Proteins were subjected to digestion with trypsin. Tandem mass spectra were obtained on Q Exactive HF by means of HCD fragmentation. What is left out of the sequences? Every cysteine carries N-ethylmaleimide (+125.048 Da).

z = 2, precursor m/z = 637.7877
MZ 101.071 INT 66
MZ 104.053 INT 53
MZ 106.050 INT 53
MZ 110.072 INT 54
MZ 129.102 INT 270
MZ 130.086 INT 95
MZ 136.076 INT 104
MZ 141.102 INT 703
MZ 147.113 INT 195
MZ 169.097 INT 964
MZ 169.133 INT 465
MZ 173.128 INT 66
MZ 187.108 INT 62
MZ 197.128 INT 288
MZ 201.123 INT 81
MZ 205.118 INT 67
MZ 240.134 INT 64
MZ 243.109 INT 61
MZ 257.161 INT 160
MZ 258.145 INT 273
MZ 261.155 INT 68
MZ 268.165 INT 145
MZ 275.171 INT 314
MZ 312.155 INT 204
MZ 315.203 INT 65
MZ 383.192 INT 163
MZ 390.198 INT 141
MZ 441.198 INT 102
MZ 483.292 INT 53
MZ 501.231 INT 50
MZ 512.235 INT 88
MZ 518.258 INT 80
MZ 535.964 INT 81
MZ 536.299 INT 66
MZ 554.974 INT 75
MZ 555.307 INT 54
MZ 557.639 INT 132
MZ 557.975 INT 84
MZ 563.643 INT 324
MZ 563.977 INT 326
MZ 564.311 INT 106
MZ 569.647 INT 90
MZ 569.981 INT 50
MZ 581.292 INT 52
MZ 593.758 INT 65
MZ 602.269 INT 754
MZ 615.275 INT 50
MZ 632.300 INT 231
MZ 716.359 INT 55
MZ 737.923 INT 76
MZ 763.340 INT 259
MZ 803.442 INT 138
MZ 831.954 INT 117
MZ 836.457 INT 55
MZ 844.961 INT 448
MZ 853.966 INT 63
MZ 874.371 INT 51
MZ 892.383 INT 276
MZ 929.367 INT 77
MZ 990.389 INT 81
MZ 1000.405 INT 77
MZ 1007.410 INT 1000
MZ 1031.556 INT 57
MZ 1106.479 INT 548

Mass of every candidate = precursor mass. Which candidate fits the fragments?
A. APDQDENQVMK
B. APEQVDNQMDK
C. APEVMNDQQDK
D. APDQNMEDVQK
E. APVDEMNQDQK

Choose E, APVDEMNQDQK. A count of matched b and y ions gives 4 for A, 4 for B, 6 for C, 6 for D and 15 for E.

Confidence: 0.99
Identified fragments:
101.071 Q immonium
104.053 M immonium
129.102 y1-H2O
130.086 y1-NH3
141.102 a2
147.113 y1
169.097 b2
169.133 int(PV-CO)
197.128 int(PV)
243.109 int(NQ)
257.161 y2-H2O
258.145 y2-NH3
268.165 b3
275.171 y2
312.155 int(PVD)
383.192 b4
390.198 y3
441.198 int(PVDE)
501.231 y4-NH3
512.235 b5
518.258 y4
593.758 y10-NH3++
602.269 y10++
615.275 y5-NH3
632.300 y5
763.340 y6
874.371 y7-H2O
892.383 y7
990.389 y8-NH3
1000.405 b9
1007.410 y8
1106.479 y9